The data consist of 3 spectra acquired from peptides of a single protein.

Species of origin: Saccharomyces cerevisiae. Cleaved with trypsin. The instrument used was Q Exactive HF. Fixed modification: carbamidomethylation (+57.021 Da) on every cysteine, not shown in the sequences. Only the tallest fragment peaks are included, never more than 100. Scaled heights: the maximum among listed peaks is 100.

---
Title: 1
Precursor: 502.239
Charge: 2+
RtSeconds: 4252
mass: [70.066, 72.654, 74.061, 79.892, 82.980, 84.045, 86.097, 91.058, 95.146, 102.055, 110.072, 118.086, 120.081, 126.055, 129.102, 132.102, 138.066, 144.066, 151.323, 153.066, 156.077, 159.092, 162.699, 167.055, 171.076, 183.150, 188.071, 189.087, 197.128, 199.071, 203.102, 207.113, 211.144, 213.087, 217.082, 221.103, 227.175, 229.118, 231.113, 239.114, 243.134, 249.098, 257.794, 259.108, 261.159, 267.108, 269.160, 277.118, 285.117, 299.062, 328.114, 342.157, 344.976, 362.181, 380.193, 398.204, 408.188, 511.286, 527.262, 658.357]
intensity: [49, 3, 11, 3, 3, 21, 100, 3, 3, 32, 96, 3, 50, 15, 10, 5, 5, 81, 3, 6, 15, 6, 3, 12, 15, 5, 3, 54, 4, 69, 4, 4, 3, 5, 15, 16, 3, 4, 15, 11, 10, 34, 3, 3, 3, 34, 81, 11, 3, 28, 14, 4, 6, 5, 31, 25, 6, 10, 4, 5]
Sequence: DTEFIEHL [99%]
Assignments: 86.097 (immonium L/I); 110.072 (immonium H); 269.160 (y2); 199.071 (b2-H2O); 189.087 (a2); 120.081 (immonium F); 267.108 (int(EH)); 249.098 (int(EH-H2O)); 102.055 (immonium E); 380.193 (y3-H2O); 398.204 (y3); 84.045 (immonium E-H2O); 217.082 (b2); 328.114 (b3-H2O); 74.061 (immonium T); 277.118 (int(EF)); 239.114 (int(EH-CO)); 243.134 (int(IE)); 511.286 (y4); 132.102 (y1); 658.357 (y5); 527.262 (int(FIEH)); 261.159 (int(FI)); 259.108 (int(EF-H2O))

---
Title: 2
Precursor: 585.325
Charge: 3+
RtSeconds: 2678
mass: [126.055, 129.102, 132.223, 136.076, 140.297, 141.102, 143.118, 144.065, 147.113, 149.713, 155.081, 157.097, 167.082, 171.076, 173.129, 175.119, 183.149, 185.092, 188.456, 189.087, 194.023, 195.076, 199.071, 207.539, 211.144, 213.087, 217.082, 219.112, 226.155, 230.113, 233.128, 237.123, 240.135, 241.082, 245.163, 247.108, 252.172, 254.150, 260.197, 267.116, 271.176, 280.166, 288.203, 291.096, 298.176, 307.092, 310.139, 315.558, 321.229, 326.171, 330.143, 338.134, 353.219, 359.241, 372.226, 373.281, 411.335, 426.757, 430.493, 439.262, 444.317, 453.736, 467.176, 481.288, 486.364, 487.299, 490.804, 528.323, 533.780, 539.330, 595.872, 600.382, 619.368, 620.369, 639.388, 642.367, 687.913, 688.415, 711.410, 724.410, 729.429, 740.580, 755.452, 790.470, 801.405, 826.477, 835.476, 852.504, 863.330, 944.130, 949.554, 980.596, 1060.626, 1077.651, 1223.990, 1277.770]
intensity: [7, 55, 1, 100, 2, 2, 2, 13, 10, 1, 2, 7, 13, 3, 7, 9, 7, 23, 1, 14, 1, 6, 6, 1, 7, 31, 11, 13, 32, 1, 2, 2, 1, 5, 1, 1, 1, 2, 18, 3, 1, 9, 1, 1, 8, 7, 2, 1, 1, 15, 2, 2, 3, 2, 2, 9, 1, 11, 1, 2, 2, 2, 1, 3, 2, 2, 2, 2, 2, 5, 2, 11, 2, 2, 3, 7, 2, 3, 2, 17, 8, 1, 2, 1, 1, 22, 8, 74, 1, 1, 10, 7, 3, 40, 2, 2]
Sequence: DTYPSLPKPLNRPQK [99%]
Assignments: 136.076 (immonium Y); 852.504 (y7); 129.102 (y1-H2O); 1077.651 (y9); 226.155 (int(PK)); 185.092 (int(PS)); 189.087 (a2); 167.082 (int(PS-H2O)); 426.757 (y7^2); 217.082 (b2); 147.113 (y1); 280.166 (int(PSL-H2O)); 835.476 (y7-NH3); 298.176 (int(PSL)); 183.149 (int(LP-CO)); 157.097 (int(PS-CO)); 211.144 (int(LP)); 642.367 (y5); 980.596 (y8); 199.071 (b2-H2O); 539.330 (y9^2); 1060.626 (y9-NH3); 639.388 (y11^2); 481.288 (int(PLNR)); 688.415 (y12^2 13C); 687.913 (y12^2); 490.804 (y8^2); 372.226 (y3); 1277.770 (y11); 595.872 (y10^2); 755.452 (y6); 528.323 (y4)

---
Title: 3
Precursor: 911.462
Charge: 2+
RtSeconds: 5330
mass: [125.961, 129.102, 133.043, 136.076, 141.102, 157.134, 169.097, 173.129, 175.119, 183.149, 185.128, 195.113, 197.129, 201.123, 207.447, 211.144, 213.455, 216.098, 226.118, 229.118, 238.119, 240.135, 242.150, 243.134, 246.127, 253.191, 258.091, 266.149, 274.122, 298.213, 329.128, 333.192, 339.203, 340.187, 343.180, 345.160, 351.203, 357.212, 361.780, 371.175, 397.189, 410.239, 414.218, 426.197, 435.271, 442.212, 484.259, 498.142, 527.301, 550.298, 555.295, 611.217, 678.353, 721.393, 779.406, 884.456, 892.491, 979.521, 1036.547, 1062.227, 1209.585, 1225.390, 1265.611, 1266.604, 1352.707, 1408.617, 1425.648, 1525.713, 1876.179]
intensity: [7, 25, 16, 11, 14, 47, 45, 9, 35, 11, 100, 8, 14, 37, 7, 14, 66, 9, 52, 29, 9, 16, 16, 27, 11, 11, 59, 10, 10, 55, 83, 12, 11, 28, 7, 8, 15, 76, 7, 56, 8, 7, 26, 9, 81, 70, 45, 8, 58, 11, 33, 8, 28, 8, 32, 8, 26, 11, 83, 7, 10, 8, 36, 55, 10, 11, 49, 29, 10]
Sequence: ALIVCGGDGSLTGADLFR [99%]
Assignments: 185.128 (b2); 1036.547 (y10); 435.271 (y3); 1266.604 (y13 13C); 298.213 (b3); 1425.648 (y14); 157.134 (a2); 1265.611 (y13); 175.119 (y1); 779.406 (y7); 678.353 (y6); 892.491 (y8); 133.043 (immonium C(cam)); 979.521 (y9); 550.298 (y4); 1408.617 (y14-NH3)

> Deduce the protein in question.
ATP-dependent 6-phosphofructokinase subunit beta (PFK2, P16862).

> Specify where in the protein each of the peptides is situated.
DTYPSLPKPLNRPQK (183-197), ALIVCGGDGSLTGADLFR (294-311), DTEFIEHL (558-565).

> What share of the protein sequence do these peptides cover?
In residues: 41 of 959, or 4%.